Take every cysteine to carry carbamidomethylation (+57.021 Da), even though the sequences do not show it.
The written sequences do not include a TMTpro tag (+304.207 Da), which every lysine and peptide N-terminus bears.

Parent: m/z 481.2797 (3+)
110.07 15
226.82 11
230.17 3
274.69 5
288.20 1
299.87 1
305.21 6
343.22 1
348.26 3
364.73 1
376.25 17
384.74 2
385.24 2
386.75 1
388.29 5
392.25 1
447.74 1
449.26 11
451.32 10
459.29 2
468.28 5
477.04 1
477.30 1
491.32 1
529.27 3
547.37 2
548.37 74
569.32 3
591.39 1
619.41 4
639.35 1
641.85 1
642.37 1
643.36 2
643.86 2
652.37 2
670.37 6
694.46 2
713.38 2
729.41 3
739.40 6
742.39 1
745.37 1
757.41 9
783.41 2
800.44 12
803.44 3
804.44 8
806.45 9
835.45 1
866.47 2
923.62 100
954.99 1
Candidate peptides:
  YTTSHPK (confidence 99%)
Molecular formula: C53[13C]14H106N12[15N]4O18
Monoisotopic mass: 1440.8222 Da
Share of listed intensity explained: 39%
Cleavages seen: 6 of 6
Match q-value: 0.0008
Protein match: tRNA-2-methylthio-N(6)-dimethylallyladenosine synthase (miaB, Q6MLC6)
Precursor neutral mass: 1440.817 Da
Order taken from the database: none
What each peak is: 451.32 y1; 548.37 y2; 274.69 y2²⁺; 343.22 y3²⁺; 468.28 b1; 569.32 b2; 670.37 b3; 757.41 b4; 447.74 b5²⁺; 652.37 b3-H2O; 739.40 b4-H2O; 729.41 a4; 110.07 Imm-H; 305.21 cleaved tag

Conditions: Organism(s): Bdellovibrio bacteriovorus HD100. Conditions of this sample: strain: HD100 and K-12 MG1655; material: cell pellet; genotype: wild type; medium: Ca/HEPES buffer. Digestion of the proteins employed trypsin. MS instrument: Orbitrap Fusion Lumos.